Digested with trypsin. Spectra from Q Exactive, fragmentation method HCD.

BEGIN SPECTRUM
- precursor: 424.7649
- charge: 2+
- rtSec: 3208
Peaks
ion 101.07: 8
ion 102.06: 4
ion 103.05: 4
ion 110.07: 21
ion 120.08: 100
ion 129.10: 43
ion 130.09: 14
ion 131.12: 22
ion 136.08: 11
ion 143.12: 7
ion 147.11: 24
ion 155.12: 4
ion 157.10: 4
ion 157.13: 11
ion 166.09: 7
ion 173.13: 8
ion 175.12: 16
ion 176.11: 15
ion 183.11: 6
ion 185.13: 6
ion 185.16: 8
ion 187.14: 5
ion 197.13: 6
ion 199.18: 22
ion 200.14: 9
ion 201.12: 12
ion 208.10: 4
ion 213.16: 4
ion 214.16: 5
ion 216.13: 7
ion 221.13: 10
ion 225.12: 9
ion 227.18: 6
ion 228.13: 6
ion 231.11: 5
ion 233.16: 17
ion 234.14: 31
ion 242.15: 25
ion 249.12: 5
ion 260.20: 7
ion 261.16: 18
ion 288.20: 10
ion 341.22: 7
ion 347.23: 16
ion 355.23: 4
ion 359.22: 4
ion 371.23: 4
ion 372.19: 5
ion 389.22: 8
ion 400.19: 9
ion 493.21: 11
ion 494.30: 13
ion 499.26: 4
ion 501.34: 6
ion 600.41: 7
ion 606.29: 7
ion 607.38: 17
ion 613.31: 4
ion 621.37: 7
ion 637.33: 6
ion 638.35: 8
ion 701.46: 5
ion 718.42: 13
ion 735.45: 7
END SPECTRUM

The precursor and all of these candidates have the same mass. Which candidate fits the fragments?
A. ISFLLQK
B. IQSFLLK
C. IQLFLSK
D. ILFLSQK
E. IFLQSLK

Answer: C, IQLFLSK.

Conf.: 95%
Fragment annotation:
147.11: y1
234.14: y2
347.23: y3
494.30: y4
607.38: y5
242.15: b2
355.23: b3
129.10: y1-18
130.09: y1-17
216.13: y2-18
718.42: y6-17
359.22: y6-18^2+
225.12: b2-17
214.16: a2
389.22: int. QLF
101.07: imm Q
120.08: imm F